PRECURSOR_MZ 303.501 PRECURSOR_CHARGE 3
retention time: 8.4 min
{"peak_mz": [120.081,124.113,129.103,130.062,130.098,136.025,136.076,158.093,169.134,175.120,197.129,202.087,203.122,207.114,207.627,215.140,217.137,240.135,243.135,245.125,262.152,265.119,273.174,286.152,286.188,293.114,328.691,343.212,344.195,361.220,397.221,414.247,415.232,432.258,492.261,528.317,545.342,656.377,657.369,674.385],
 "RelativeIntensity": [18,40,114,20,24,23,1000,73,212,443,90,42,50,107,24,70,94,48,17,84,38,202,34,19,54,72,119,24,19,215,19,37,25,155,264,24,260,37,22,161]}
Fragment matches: [(136.076, "imm(Y)"), (175.120, "y1"), (545.342, "y4"), (265.119, "YE-CO internal"), (674.385, "y5"), (432.258, "y3"), (328.691, "y5-H2O 2+"), (207.114, "a2"), (158.093, "y1-NH3"), (293.114, "YE internal"), (215.140, "EL-CO internal"), (286.188, "y2-NH3"), (414.247, "y3-H2O"), (656.377, "y5-H2O"), (273.174, "y4 2+"), (415.232, "y3-NH3"), (528.317, "y4-NH3"), (207.627, "y3-H2O 2+"), (243.135, "EL internal")]
Putative peptide: AYELEKR (prob. 95%)
Modifications: none
Matched intensity: 66%

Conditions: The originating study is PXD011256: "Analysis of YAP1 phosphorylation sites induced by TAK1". Species of origin: Homo sapiens. Proteolysis: trypsin. Mass spectrometer: LTQ Orbitrap Elite. Fragmentation method: HCD.